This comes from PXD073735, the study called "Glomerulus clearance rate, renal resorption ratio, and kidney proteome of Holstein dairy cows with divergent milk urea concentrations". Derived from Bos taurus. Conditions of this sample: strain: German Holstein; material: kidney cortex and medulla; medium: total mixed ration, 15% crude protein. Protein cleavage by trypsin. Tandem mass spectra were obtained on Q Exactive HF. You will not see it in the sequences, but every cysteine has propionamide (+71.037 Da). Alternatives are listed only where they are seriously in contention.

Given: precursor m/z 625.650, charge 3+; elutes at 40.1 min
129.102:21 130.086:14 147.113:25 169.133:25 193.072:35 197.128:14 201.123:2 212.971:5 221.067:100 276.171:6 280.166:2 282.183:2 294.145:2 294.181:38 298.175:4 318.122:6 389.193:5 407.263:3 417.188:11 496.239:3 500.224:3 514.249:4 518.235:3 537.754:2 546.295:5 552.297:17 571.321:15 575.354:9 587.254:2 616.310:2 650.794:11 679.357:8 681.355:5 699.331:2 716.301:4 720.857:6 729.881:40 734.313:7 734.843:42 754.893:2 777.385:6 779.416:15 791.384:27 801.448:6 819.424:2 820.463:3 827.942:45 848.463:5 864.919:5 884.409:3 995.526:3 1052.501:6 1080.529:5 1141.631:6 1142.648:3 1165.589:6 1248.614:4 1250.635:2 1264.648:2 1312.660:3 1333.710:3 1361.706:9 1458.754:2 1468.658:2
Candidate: unknown